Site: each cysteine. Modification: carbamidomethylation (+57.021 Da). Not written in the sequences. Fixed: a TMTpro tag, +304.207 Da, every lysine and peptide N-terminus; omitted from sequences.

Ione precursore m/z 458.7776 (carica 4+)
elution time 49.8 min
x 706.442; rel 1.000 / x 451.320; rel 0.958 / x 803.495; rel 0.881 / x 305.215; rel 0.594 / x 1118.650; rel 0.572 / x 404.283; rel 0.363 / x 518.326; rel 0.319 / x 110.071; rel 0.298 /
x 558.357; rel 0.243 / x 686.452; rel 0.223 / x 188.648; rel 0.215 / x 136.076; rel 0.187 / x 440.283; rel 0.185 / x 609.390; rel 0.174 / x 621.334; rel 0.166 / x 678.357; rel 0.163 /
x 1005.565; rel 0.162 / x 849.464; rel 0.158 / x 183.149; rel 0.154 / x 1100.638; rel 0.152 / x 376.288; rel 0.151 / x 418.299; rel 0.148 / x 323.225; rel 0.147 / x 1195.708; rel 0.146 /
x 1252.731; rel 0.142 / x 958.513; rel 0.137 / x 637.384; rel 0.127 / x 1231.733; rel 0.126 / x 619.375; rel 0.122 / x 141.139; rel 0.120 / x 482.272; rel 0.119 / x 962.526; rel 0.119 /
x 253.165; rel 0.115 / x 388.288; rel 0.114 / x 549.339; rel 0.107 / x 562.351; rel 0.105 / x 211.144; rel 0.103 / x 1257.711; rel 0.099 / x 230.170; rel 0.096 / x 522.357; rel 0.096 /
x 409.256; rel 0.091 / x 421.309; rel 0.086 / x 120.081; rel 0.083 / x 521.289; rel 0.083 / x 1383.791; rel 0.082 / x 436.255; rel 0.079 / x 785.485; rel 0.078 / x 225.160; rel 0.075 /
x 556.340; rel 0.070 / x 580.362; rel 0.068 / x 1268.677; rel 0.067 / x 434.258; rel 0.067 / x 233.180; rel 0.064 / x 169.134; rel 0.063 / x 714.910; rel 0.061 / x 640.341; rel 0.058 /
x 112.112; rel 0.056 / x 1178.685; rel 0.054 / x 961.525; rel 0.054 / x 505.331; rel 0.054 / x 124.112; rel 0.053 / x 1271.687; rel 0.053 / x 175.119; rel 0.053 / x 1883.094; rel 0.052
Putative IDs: {"VNT(-h2o)LIRPDGEK": "unlikely, 30%", "VNTLIRPD(-h2o)GEK": "unlikely, 25%"}
Observed mass: 1831.081 Da
Fragment matches (best match):
305.22,intact tag
376.29,a1
404.28,b1
451.32,y1
482.27,internal IRPD
518.33,b2
562.35,y2-H2O
580.36,y2
619.38,y3-H2O
637.38,y3
714.91,y10 2+
849.46,y5
1005.57,y6
1100.64,y7-H2O
1118.65,y7
1178.69,b8-NH3
1195.71,b8
1231.73,y8
1252.73,b9

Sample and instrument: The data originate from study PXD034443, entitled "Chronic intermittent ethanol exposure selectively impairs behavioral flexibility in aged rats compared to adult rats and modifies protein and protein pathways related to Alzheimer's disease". Species: Rattus norvegicus. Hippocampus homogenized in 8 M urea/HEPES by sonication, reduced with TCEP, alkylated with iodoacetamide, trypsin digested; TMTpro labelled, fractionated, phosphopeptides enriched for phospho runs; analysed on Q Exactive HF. The digestion used trypsin. Spectrometer: Q Exactive HF.